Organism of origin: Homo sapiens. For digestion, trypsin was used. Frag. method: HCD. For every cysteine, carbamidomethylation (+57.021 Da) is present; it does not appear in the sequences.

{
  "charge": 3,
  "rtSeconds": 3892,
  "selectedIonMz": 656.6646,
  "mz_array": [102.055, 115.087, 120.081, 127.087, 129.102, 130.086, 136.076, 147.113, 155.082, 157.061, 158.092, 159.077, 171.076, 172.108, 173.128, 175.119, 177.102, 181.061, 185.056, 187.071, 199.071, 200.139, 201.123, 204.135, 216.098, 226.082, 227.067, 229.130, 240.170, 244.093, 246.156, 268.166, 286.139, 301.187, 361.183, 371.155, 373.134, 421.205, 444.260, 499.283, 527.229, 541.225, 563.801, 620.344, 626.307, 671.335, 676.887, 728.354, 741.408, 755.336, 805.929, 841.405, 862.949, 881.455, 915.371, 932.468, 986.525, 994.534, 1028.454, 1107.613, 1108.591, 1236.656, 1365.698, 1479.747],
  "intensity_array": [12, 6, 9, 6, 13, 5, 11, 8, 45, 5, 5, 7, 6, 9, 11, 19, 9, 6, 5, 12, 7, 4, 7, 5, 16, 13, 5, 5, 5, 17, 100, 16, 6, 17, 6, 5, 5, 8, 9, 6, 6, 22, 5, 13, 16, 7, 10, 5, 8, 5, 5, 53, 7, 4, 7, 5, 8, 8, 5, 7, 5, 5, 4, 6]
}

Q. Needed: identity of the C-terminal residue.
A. Arginine, written R.

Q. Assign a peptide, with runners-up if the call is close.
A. NENEEILERPAQLAN[Deamidated]AR (secure, 99%)

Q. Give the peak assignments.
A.
175.119  y1
246.156  y2
361.183  y3
499.283  y9 2+
563.801  y10 2+
620.344  y11 2+
676.887  y12 2+
741.408  y13 2+
805.929  y14 2+
862.949  y15 2+
244.093  b2
158.092  y1-NH3
229.130  y2-NH3
1108.591  y10-H2O
226.082  b2-H2O
227.067  b2-NH3
216.098  a2
373.134  internal ENE
102.055  E immonium

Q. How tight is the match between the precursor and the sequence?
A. We calculate m/z 656.6642, so the error is +0.6 ppm.

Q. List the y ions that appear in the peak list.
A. y1, y2, y3, y9, y10, y11, y12, y13, y14 and y15.